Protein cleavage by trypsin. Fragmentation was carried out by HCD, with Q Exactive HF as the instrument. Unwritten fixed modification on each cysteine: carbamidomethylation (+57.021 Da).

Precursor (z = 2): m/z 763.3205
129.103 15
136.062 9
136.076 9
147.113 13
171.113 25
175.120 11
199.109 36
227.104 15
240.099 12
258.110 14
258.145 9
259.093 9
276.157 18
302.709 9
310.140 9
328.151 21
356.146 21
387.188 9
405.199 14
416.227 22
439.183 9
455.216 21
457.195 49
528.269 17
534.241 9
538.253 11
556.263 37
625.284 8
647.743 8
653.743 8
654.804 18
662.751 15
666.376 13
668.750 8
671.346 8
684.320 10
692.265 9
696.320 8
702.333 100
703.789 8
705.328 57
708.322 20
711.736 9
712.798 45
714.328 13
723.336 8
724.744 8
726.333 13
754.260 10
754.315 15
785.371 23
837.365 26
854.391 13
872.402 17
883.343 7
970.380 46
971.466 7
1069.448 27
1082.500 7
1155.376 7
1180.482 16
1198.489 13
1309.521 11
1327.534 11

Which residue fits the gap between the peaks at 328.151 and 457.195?
Peak-to-peak difference 129.044; matches glutamate (E), residue mass 129.043.

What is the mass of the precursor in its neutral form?
1524.626 Da; that is (m/z − 1.00728) times 2.

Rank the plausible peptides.
TPEEVST[Phospho]PAEEEK
Assignment confidence: very high, 98%

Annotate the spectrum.
y1+ +K (147.113), y2+ +E (276.157), y3+ +E (405.199), y4+ +E (534.241), y6+ +PA (702.333), y7+ +T[Phospho] (883.343), y8+ +S (970.380), y9+ +V (1069.448), y10+ +E (1198.489), y11+ +E (1327.534), y12++ +P (712.798), b2+ +TP (199.109), b3+ +E (328.151), b4+ +E (457.195), b5+ +V (556.263), y1-H2O+ (129.103), y2-H2O+ (258.145), y3-H2O+ (387.188), y6-H2O+ (684.320), y7-H3PO4+ (785.371), y8-H3PO4+ (872.402), y9-H3PO4+ (971.466), y10-H2O+ (1180.482), y11-H2O+ (1309.521), y12-H2O++ (703.789), b3-H2O+ (310.140), b4-H2O+ (439.183), b5-H2O+ (538.253), b6-H2O+ (625.284), b7-H3PO4+ (726.333), a2+ (171.113), a5+ (528.269), prec-H3PO4++ (714.328), prec-H2O++ (754.315), internal PE (227.104), internal EE (259.093), internal PEE (356.146), internal PEEV (455.216)

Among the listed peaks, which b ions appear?
b2, b3, b4 and b5.

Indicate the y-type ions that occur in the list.
y1, y2, y3, y4, y6, y7, y8, y9, y10, y11 and y12.

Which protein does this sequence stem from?
Ankyrin-2 (ANK2, Q01484), residues 3797 to 3809.

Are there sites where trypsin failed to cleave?
No.